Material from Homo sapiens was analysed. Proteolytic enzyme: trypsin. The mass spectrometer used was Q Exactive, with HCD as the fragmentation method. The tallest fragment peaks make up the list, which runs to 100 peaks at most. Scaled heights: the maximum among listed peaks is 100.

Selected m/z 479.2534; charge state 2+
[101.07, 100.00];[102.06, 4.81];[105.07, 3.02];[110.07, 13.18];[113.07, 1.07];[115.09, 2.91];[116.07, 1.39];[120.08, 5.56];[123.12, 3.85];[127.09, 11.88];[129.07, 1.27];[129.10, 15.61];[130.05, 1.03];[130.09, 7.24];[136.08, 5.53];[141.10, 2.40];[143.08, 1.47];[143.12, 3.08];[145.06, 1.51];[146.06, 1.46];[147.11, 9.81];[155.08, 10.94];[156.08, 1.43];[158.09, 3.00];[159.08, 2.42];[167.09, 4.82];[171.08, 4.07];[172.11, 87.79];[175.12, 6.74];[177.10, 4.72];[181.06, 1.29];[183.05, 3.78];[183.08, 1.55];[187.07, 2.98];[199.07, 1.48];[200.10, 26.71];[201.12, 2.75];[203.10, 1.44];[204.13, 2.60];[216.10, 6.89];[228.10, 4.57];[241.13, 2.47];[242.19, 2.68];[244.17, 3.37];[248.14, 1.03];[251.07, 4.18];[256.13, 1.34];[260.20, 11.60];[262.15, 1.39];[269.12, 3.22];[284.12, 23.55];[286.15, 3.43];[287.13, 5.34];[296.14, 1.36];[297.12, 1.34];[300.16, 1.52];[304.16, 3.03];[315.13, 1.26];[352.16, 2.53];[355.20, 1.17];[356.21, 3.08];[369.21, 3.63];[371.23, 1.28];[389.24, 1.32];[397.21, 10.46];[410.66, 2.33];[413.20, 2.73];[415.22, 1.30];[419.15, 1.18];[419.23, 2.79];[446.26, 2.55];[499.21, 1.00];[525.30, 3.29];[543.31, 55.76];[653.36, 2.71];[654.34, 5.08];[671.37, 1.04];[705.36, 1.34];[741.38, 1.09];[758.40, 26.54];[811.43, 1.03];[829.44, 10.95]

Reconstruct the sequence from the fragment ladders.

Precursor: m/z 479.2534; charge: 2+; neutral mass: 956.492 Da.

y fragments, read from the C-terminus, starting with one water and one proton (19.018):
y1 147.11: +128.09 = K
y2 260.20: +113.09 = L/I
y3 389.24: +129.04 = E
y4 446.26: +57.02 = G
y5 543.31: +97.05 = P
y6 671.37: +128.06 = Q
y7 758.40: +87.03 = S
y8 829.44: +71.04 = A
Last y ion to MH+: 128.06 = A with the terminal +57.02

b series, read from the N-terminus, starting from a proton (1.007):
b1 129.07: +128.06 = A with the terminal +57.02
b2 200.10: +71.03 = A
b3 287.13: +87.03 = S

The matched peptide is (cam)-AASQPGELK, calculated mass 956.493 Da. Telling L from I takes more than these masses.

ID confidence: high, 85%
Marked peaks: 147.11 y1+ +K, 260.20 y2+ +L, 389.24 y3+ +E, 446.26 y4+ +G, 543.31 y5+ +P, 671.37 y6+ +Q, 758.40 y7+ +S, 829.44 y8+ +A, 129.07 b1+ +(cam)-A, 200.10 b2+ +A, 287.13 b3+ +S, 129.10 y1-H2O+, 130.09 y1-NH3+, 242.19 y2-H2O+, 371.23 y3-H2O+, 525.30 y5-H2O+, 653.36 y6-H2O+, 654.34 y6-NH3+, 741.38 y7-NH3+, 811.43 y8-H2O+, 269.12 b3-H2O+, 101.07 a1+, 172.11 a2+, 127.09 int(PG-CO), 155.08 int(PG), 159.08 int(AS), 187.07 int(GE), 216.10 int(SQ), 284.12 int(PGE), 300.16 int(GEL), 397.21 int(PGEL), 102.06 immonium E